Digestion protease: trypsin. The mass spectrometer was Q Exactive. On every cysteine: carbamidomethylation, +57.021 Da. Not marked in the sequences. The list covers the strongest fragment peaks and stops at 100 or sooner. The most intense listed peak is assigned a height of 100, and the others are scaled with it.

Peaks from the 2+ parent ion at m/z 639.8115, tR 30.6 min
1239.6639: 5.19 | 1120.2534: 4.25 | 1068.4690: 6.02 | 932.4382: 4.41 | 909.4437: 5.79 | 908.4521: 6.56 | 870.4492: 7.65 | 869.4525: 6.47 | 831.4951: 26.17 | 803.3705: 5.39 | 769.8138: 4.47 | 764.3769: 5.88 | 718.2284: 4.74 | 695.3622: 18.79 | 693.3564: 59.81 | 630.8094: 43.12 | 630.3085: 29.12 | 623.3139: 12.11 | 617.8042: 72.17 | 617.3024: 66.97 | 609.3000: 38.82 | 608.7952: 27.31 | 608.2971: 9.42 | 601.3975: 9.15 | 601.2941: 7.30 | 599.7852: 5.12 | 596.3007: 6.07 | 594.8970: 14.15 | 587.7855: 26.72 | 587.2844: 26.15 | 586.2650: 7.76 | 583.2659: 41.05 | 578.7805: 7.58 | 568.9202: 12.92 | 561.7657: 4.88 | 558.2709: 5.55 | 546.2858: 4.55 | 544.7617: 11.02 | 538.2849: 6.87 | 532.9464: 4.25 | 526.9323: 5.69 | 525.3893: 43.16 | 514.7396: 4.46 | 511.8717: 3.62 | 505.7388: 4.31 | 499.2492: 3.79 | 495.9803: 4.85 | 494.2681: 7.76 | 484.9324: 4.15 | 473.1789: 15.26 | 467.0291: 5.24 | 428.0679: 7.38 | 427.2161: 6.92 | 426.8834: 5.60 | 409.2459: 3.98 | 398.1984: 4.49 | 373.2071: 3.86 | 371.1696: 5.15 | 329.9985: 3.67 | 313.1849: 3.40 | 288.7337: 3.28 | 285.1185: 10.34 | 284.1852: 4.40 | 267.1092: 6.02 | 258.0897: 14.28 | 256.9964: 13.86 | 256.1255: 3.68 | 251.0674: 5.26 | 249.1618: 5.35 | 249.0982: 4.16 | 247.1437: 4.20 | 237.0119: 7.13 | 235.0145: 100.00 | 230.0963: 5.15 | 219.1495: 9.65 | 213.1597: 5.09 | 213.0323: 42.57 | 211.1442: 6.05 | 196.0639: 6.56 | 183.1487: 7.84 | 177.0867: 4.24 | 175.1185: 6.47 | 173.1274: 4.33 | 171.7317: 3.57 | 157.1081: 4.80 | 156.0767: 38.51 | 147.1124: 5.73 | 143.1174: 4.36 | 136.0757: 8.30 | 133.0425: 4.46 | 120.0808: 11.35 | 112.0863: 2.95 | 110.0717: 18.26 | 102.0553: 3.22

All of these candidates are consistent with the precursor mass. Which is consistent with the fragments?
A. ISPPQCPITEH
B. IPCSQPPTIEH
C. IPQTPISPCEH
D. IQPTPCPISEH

(B)
b and y ion matches: 5 for A, 12 for B, 5 for C and 3 for D.

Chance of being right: 99%
What each peak is:
- 693.36: y6
- 630.81: prec-H2O(2+)
- 583.27: y10(2+)
- 156.08: y1
- 110.07: Imm-H
- 473.18: internal PCSQ
- 285.12: y2
- 183.15: a2
- 586.27: b5
- 538.28: internal PPTIE
- 908.45: y8
- 596.30: y5
- 211.14: b2
- 1068.47: y9
- 267.11: y2-H2O
- 558.27: a5
- 371.17: b3
- 398.20: y3
- 133.04: Imm-C(cam)
- 409.25: internal PPTI
- 499.25: y4
- 102.06: Imm-E